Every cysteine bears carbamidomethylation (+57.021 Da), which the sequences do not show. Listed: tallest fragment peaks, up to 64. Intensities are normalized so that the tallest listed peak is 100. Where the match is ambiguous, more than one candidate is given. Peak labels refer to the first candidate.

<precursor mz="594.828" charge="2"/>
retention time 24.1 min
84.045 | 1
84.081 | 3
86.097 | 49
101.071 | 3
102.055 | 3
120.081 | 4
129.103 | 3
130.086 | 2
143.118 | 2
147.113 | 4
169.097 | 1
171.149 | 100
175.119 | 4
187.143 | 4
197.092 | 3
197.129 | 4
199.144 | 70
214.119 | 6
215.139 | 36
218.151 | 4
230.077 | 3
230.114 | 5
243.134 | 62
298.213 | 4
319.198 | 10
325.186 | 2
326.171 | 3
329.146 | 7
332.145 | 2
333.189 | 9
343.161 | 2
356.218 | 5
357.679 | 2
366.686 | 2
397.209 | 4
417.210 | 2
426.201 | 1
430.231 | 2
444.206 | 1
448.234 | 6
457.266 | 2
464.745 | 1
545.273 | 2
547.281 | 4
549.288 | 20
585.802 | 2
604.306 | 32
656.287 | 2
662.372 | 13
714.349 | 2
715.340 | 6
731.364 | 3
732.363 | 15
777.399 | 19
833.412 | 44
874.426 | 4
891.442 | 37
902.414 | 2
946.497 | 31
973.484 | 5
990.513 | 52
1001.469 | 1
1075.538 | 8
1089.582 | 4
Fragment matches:
imm. E-H2O: 84.045
imm. K-NH3: 84.081
imm. L/I: 86.097
imm. E: 102.055
y1-H2O: 129.103
y1-NH3: 130.086
y1: 147.113
a2: 171.149
internal IT-CO: 187.143
internal IT-H2O: 197.129
b2: 199.144
internal VN: 214.119
internal IT: 215.139
y2: 218.151
internal ND: 230.077
b3: 298.213
y3: 319.198
internal VND: 329.146
internal TET: 332.145
internal NDI: 343.161
y4-H2O: 430.231
internal NDIT: 444.206
y5: 549.288
y6: 662.372
y7: 777.399
y8: 891.442
y9-NH3: 973.484
y9: 990.513
y10: 1089.582
Putative peptide: VVVNDITETAK
Estimated confidence: 99%
Modifications: none; Theoretical neutral mass: 1187.6398 Da; Explained intensity: 62%; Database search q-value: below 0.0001; From protein: 2',3'-cyclic-nucleotide 2'-phosphodiesterase/3'-nucleotidase (GPY51_09565, A0A6L9JI84); Location: 198-208; Order not shown by the fragments: T7-E8

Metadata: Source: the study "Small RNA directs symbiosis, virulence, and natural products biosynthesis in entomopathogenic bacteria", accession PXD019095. The sample was obtained from Photorhabdus laumondii. Proteolysis was carried out with trypsin. MS instrument: Q Exactive.